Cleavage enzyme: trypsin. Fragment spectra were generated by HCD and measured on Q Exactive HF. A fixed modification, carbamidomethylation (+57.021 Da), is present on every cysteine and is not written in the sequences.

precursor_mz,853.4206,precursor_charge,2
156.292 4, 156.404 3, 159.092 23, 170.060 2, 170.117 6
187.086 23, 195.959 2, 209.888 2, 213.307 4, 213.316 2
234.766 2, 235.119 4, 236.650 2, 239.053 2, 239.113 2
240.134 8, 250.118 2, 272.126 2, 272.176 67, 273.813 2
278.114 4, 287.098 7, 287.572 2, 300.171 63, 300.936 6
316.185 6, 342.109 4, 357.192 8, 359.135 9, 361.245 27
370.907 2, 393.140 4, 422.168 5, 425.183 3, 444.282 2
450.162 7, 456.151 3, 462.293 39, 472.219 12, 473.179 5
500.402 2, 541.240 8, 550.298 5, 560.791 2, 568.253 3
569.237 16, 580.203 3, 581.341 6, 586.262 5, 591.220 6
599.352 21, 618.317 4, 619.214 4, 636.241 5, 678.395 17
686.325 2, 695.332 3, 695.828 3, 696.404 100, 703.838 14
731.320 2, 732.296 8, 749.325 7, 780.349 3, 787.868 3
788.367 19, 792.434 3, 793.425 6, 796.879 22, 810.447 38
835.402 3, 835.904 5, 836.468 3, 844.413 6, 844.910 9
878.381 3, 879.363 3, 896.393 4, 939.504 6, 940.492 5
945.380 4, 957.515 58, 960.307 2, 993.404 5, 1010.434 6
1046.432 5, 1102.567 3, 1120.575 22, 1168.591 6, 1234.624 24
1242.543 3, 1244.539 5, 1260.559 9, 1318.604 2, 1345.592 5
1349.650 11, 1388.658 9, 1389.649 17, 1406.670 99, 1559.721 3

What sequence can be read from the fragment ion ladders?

The precursor m/z of 853.4206 at charge 2+ translates to a neutral mass of 1704.827 Da.

The y series is read from the C-terminus and starts from water plus a proton (19.018):
y? 361.245: +342.227 = a gap that this step does not resolve
y? 462.293: +101.048 = T
y? 599.352: +137.059 = H
y? 696.404: +97.052 = P
y? 810.447: +114.043 = N
y? 957.515: +147.068 = F
y? 1120.575: +163.060 = Y
y? 1234.624: +114.049 = N
y? 1349.650: +115.026 = D
y? 1406.670: +57.020 = G
Step from the final y ion to the whole peptide (MH+): 299.16 = a gap (could be L/I + W, in either order)

b ladder as read from the N-terminus, with a proton (1.007) as the base:
b2 300.171: +299.164 = a gap (could be L/I + W, in either order)
b3 357.192: +57.021 = G
b4 472.219: +115.027 = D
b5 586.262: +114.043 = N
b6 749.325: +163.063 = Y
b7 896.393: +147.068 = F
b8 1010.434: +114.041 = N
b10 1244.539: +234.105 = a gap (could be A + Y, or F + S, or H + P, in either order)
b11 1345.592: +101.053 = T
b? 1559.721: +214.129 = a gap (could be L/I + T, in either order)
From the final b ion to the full peptide (MH+, water subtracted): 128.10 = K

That gives [299.164]GDNYFNPHT[214.129]K; these steps do not settle the rest.

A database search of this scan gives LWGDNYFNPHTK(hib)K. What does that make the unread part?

299.164 Da is LW, whose residues add up to 299.163.
214.129 Da is K(hib), whose residues add up to 214.132.
Calculated mass 1704.826 Da; observed 1704.827 Da.

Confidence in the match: strong
Ion assignments:
ion	m/z
y5	696.40
y11	1406.67
a2	272.18
b2	300.17
y7	957.52
y3	462.29
y6	810.45
y2	361.25
y9	1234.62
immonium W	159.09
y8	1120.58
y12 2+	796.88
y4	599.35
y12-NH3 2+	788.37
y11-NH3	1389.65
y5-H2O	678.40
b5-NH3	569.24
y11 2+	703.84
b4	472.22
y10	1349.65
WGD internal	359.14
precursor-NH3 2+	844.91
y11-H2O	1388.66
b3	357.19
b6-NH3	732.30
GDNY internal	450.16
b6	749.33
GDN internal	287.10
y4-H2O	581.34
precursor-H2O 2+	844.41
y6-NH3	793.43
b8	1010.43
y7-H2O	939.50
TK(hib) internal	316.19
PHTK(hib) internal	550.30
b5	586.26
WGDN internal	473.18
b11	1345.59
y7-NH3	940.49
b8-NH3	993.40
b10	1244.54
DNY internal	393.14
b7	896.39
PH internal	235.12
NY internal	278.11
b12	1559.72
y6-H2O	792.43
b7-NH3	879.36
y12-H2O 2+	787.87
y8-H2O	1102.57
b5-H2O	568.25
b7-H2O	878.38
NYF internal	425.18
y3-H2O	444.28
HT internal	239.11
y8 2+	560.79
b6-H2O	731.32
NY-CO internal	250.12